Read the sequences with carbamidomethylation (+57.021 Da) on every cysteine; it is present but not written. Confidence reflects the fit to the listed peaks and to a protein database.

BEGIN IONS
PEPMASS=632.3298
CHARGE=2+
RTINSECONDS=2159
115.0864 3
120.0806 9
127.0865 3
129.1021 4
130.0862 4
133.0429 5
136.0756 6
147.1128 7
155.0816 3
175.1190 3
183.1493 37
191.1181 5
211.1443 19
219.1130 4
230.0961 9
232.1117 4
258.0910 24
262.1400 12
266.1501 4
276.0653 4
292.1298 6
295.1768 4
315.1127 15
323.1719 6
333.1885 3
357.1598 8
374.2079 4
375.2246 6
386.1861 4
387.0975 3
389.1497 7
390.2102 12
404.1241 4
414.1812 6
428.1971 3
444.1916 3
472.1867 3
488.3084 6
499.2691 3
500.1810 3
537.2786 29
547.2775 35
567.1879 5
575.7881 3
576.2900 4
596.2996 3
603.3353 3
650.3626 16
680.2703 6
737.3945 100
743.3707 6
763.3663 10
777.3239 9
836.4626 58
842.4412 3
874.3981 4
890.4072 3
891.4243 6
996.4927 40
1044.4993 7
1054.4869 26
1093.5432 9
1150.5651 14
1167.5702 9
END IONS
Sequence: IGPCVSIFGSAR - 99%
Chemical formula: C55H90N16O16S; Monoisotopic mass: 1262.6441 Da; Precursor error: +0.7 ppm; Source protein: Cytokinin riboside 5'-monophosphate phosphoribohydrolase (Fjoh_4510, A5FBB5); Neutral mass: 1262.645 Da; Order taken from the database: S10-A11
Ions assigned:
  120.0806 F immonium
  127.0865 GP-CO internal
  133.0429 C(cam) immonium
  155.0816 GP internal
  175.1190 y1+
  230.0961 PC-CO internal
  258.0910 PC internal
  292.1298 FGS internal
  315.1127 GPC internal
  333.1885 y3+
  357.1598 PCV internal
  390.2102 y4+
  414.1812 GPCV internal
  428.1971 b4+
  444.1916 PCVS internal
  537.2786 y5+
  547.2775 y10++
  575.7881 y11++
  576.2900 y11++ M+1
  650.3626 y6+
  737.3945 y7+
  836.4626 y8+
  996.4927 y9+
  1093.5432 y10+
  1150.5651 y11+

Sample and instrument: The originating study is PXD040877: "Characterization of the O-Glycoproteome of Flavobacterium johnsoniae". Organism of origin: Flavobacterium johnsoniae UW101. Recorded for this sample: strain: UW101; extract: SDS-PAGE gel bands, trypsin digest. The proteins underwent trypsin digestion. The mass spectrometer was Orbitrap Fusion Lumos.